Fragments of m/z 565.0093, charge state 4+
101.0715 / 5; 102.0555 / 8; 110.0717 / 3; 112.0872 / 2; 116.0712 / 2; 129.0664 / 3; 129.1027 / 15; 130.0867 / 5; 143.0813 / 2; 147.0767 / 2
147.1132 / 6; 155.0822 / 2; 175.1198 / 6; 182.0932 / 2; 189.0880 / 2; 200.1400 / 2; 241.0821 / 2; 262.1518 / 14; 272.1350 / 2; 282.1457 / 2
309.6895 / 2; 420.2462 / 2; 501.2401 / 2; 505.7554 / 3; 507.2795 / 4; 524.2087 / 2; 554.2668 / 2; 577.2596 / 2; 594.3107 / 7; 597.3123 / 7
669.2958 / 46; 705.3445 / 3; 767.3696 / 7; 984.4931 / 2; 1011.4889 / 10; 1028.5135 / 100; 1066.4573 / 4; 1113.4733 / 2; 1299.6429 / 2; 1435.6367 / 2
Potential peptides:
1. QAVEM[+15.9949]KN[+0.9840]DKSEEEQSSSSVK (0.40)
2. QAVEM[+15.9949]KNDKSEEEQ[+0.9840]SSSSVK (0.10)
3. another sequence or form (0.50)
Explained peaks (top candidate):
101.0715 → a1
102.0555 → immonium E
129.1027 → y1-H2O
130.0867 → y1-NH3
147.1132 → y1
182.0932 → b2-H2O
282.1457 → b3-NH3
420.2462 → y4
507.2795 → y5
594.3107 → y6
705.3445 → y7-NH3

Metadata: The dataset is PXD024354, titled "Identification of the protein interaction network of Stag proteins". Sample from Homo sapiens. The sample: strain: HCT116 RAD21-mAID-mClover OsTIR1; material: chromatin-bound protein immunoprecipitate. Proteolysis was carried out with trypsin. The peptides were measured on Q Exactive. Multiply charged fragments may be listed at their singly charged m/z, since the data were charge-deconvoluted.